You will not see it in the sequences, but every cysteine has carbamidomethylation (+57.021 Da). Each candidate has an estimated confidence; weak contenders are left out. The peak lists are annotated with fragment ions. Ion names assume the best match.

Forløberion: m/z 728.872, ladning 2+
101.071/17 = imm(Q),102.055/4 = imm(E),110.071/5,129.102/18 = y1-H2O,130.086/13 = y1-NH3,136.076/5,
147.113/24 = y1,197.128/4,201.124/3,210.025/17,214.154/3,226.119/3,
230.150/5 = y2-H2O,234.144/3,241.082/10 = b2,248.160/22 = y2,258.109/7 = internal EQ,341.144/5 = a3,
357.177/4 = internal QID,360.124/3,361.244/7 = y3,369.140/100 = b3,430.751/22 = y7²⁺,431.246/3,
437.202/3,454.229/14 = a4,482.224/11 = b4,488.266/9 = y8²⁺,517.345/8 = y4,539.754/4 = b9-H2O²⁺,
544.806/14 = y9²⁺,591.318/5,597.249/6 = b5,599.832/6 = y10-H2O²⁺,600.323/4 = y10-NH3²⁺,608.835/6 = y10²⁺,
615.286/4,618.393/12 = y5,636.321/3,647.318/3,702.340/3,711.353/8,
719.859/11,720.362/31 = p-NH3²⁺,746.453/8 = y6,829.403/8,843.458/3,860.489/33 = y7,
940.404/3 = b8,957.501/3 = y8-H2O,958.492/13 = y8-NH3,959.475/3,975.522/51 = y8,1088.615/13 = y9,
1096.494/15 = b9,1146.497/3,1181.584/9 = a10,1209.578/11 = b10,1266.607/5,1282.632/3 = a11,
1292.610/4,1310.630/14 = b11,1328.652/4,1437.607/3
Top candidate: (pyro)-QEQIDNQTRITK
Match confidence: confident
Close rivals: n/a
Modified residues: cyclisation to pyroglutamate on the N-terminus; Explained intensity: 81%; Cleavages seen: 10 of 11; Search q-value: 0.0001; Protein: Spectrin alpha chain, non-erythrocytic 1 (SPTAN1, Q13813); Species: Homo sapiens; Measured neutral mass: 1455.729 Da; Order not fixed by the main ion series: Q1-E2

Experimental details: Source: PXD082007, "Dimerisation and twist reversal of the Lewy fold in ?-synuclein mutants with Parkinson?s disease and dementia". The sample was taken from Homo sapiens. Sample details: material: brain; extract: sarkosyl-insoluble fraction; method: label-free LC-MS/MS, Q Exactive Plus. The digest was prepared with trypsin. The method of fragmentation was HCD.